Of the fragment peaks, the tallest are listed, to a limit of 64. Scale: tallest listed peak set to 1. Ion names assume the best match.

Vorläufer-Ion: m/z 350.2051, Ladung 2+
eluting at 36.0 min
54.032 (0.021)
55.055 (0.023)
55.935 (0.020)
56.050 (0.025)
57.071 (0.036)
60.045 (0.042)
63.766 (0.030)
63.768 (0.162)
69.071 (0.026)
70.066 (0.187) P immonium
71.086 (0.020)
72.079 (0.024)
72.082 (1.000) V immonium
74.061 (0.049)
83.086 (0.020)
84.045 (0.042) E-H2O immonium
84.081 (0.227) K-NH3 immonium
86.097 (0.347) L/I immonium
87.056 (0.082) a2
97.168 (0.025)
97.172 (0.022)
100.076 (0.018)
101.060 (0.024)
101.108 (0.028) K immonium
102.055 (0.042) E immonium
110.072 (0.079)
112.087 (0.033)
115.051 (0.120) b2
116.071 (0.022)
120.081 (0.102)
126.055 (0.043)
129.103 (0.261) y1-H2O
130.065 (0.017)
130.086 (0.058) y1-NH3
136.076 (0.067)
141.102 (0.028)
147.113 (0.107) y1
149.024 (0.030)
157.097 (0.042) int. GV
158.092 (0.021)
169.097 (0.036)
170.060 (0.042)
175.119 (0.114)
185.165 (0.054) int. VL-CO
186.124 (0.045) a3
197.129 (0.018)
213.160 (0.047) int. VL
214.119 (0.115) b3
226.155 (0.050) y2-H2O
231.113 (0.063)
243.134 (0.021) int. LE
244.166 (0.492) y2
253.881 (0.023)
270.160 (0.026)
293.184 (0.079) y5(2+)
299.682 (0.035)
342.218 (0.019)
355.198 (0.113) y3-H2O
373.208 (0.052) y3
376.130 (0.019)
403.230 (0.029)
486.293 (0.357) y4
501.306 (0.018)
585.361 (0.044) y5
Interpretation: GGVLEPK
Conf.: confident, 98%
Modifications: none
Calculated mass: 698.3963 Da
Precursor error: -0.9 ppm
Share of listed intensity explained: 73%
Bonds covered: 5 of 6
Residues whose order the peaks leave open: none

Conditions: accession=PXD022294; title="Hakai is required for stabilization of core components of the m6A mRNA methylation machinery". Derived from Drosophila melanogaster. Sample conditions: strain: S2R+; material: cells; genotype: control knockdown (lacZ dsRNA). Digest: trypsin. Spectra from Q Exactive Plus, fragmentation method HCD.